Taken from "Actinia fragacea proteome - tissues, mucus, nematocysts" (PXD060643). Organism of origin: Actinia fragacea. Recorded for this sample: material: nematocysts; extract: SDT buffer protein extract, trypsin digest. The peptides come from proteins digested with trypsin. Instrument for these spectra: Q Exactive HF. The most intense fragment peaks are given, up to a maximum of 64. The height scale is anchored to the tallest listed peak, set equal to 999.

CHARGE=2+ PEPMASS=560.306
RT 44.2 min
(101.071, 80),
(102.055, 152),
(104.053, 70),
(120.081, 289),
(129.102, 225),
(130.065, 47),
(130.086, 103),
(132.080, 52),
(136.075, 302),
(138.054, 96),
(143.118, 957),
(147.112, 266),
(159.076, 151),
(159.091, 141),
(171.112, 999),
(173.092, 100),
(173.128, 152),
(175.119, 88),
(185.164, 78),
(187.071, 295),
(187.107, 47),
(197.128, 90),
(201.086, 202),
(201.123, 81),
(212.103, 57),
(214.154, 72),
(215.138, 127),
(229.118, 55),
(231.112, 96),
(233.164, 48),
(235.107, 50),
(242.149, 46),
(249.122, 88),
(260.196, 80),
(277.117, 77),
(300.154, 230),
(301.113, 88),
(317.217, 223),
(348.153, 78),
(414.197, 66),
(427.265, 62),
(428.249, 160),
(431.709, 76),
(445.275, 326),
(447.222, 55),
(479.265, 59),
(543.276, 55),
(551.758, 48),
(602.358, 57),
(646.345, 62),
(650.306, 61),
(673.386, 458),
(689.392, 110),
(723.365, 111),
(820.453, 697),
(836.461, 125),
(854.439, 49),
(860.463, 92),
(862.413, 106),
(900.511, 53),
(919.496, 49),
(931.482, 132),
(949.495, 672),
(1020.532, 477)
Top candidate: unassigned
Observed mass: 1118.597 Da